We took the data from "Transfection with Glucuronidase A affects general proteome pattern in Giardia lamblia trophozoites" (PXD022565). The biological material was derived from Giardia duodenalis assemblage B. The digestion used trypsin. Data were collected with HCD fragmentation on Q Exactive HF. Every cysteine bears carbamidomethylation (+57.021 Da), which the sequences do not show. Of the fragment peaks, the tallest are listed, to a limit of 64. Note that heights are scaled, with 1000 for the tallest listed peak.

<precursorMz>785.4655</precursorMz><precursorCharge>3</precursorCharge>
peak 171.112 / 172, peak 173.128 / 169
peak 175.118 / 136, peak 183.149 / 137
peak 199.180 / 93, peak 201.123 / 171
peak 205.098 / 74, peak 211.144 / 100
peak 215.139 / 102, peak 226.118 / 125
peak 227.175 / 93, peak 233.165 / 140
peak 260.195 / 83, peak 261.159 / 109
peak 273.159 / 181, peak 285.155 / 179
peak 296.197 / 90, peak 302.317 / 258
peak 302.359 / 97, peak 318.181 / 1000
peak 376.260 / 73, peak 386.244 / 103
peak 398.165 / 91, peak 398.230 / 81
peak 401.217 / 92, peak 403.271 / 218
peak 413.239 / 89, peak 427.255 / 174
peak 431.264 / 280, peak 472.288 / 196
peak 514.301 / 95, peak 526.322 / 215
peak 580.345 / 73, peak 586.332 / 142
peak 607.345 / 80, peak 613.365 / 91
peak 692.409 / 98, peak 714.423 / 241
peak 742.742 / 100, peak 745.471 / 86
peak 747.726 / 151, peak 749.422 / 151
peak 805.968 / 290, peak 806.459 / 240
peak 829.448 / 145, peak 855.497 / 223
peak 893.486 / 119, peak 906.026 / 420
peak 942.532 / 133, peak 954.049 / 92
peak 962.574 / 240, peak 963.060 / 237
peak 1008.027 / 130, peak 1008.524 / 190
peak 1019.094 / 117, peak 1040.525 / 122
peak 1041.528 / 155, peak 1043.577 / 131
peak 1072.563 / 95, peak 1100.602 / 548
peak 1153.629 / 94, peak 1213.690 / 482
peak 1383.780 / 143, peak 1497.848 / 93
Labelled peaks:
* 175.12 = y1 +R
* 472.29 = y4 +PSL
* 586.33 = y5 +N
* 714.42 = y6 +K
* 829.45 = y7 +D
* 942.53 = y8 +L
* 1043.58 = y9 +T
* 1100.60 = y10 +G
* 1213.69 = y11 +L
* 607.35 = y11^2+
* 1383.78 = y13 +GI
* 692.41 = y13^2+
* 1497.85 = y14 +N
* 749.42 = y14^2+
* 805.97 = y15^2+ +L
* 855.50 = y16^2+ +V
* 906.03 = y17^2+ +T
* 962.57 = y18^2+ +L
* 1019.09 = y19^2+ +L
* 171.11 = b2 +IG
* 318.18 = b3 +F
* 431.26 = b4 +L
* 285.16 = y5-NH3^2+
* 954.05 = y18-NH3^2+
* 403.27 = a4
* 173.13 = int. TV-CO
* 199.18 = int. LL-CO
* 201.12 = int. TV
* 205.10 = int. GF
* 215.14 = int. LT
* 227.18 = int. LL
* 233.17 = int. FL-CO
* 261.16 = int. FL
Top hit: IGFLLTVLNGILGTLDKNPSLR (99%)
Mods: none | Formula: C108H184N28O30 | Error: +0.6 ppm | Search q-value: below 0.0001 | Observed mass: 2353.375 Da | Order taken from the database: I1-G2, G10-I11, P19-L21